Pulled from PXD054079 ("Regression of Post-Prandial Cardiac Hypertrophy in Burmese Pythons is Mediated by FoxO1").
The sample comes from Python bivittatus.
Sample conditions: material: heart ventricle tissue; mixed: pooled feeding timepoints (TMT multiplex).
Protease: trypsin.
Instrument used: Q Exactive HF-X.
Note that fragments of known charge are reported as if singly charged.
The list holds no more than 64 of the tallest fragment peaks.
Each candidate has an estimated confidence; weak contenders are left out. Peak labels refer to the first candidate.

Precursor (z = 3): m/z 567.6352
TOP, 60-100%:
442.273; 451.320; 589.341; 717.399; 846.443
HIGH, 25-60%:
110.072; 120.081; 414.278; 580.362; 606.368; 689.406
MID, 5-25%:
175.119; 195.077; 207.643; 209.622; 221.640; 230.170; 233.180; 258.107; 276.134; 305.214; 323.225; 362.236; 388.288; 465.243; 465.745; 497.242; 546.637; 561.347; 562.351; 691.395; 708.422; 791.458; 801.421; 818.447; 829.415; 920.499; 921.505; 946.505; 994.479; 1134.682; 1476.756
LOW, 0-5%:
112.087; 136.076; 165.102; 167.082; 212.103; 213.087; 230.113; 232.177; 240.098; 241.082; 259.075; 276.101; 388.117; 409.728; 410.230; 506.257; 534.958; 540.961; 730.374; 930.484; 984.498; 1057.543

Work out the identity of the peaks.
* 110.072 = immonium H
* 120.081 = immonium F
* 221.640 = b1(2+)
* 230.113 = internal QE-28
* 240.098 = internal QE-18
* 258.107 = internal QE
* 276.101 = internal M[+15.9949]Q
* 276.134 = internal FQ
* 305.214 = whole tag
* 414.278 = a1
* 442.273 = b1
* 451.320 = y1
* 497.242 = b5(2+)
* 561.347 = a2
* 562.351 = y2-18
* 580.362 = y2
* 589.341 = b2
* 689.406 = a3
* 691.395 = y3-17
* 708.422 = y3
* 717.399 = b3
* 791.458 = y4-64
* 818.447 = a4
* 829.415 = b4-17
* 846.443 = b4
* 920.499 = y5-64
* 921.505 = y5-64 13C
* 984.498 = y5
* 1057.543 = b6-64

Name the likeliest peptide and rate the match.
[+304.2071]-HFQEM[+15.9949]QEK[+304.2071], probability 0.99

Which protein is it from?
Dystonin isoform X9 (DST, A0A9F5JGB9), residues 515 to 522.

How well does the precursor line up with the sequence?
With a calculated m/z of 567.6356, the error comes to -0.7 ppm.

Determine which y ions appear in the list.
y1, y2, y3 and y5.

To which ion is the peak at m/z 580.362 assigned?
The m/z 580.362 peak is y2, meaning the last 2 residues (EK), charge 1+.